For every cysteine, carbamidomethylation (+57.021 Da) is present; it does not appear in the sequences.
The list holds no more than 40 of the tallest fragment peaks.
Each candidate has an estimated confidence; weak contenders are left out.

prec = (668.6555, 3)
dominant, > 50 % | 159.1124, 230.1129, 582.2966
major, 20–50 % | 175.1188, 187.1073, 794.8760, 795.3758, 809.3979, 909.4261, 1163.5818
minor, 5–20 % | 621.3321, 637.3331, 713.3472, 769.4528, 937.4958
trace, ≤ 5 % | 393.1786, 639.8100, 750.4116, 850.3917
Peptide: SVTQYFDPEKGMFLADR (near certain)
Modified residues: none; Calculated mass: 2002.9459 Da; Matched intensity: 94%; Bonds covered: 9 of 16; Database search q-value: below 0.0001; From protein: Methionine--tRNA ligase (metG, Q88NV7); Location: 123-139; Species: Pseudomonas putida; Order taken from the database: S1-V2, T3-Q4, P8-E9, G11-M12, F13-D16
Peak annotations:
m/z 175.1188: y1+
m/z 621.3321: y5+
m/z 809.3979: y7+
m/z 937.4958: y8+
m/z 1163.5818: y10+
m/z 582.2966: y10++
m/z 639.8100: y11++
m/z 713.3472: y12++
m/z 794.8760: y13++
m/z 909.4261: y15++
m/z 187.1073: b2+
m/z 850.3917: y14-NH3++
m/z 159.1124: a2+
m/z 230.1129: internal-TQ
m/z 393.1786: internal-TQY
m/z 795.3758: y13++ iso1

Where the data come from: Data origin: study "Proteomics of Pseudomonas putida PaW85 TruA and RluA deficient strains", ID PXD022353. Organism(s): Pseudomonas putida KT2440. Experimental condition: strain: PaW85 (KT2440 isogenic); material: whole cells; genotype: wild type; medium: M9 glucose + casamino acids; time: mid-log phase. Protease for the digest: trypsin. For these measurements the instrument was LTQ Orbitrap XL.